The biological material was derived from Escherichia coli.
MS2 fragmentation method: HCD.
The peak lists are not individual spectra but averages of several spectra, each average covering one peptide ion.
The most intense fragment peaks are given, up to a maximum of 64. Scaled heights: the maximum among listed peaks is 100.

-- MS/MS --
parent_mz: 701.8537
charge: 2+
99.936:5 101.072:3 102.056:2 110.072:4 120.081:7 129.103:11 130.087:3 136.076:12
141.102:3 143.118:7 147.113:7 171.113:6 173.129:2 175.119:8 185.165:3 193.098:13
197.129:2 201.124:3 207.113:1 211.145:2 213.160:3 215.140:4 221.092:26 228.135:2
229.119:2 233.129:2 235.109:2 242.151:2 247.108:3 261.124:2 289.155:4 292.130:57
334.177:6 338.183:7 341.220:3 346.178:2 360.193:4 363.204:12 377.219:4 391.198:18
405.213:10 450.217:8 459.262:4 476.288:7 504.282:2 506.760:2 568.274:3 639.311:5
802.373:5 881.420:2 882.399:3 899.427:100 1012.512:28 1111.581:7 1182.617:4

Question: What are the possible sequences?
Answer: GYAVLPYATEYR, high

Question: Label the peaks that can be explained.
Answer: imm. E = 102.056, imm. Y = 136.076, int. AV-CO = 143.118, int. AV = 171.113, y1 = 175.119, int. VL-CO = 185.165, a2 = 193.098, int. YA-CO = 207.113, int. LP = 211.145, int. VL = 213.160, b2 = 221.092, int. PY-CO = 233.129, int. YA = 235.109, int. PY = 261.124, b3 = 292.130, int. YAV = 334.177, y2 = 338.183, a4 = 363.204, b4 = 391.198, y7 2+ = 450.217, a5 = 476.288, b5 = 504.282, y8 2+ = 506.760, y4 = 568.274, y5 = 639.311, y6 = 802.373, y7-H2O = 881.420, y7-NH3 = 882.399, y7 = 899.427, y8 = 1012.512, y9 = 1111.581, y10 = 1182.617

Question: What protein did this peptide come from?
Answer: Outer membrane usher protein FimD (fimD, P30130), residues 743 to 754.

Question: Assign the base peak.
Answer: Peak m/z 899.427 -> y7: the last 7 residues (PYATEYR), charge 1+.

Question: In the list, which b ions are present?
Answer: b2, b3, b4 and b5.

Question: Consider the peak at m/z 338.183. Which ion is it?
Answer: m/z 338.183 = y2; the last 2 residues (YR), charge 1+.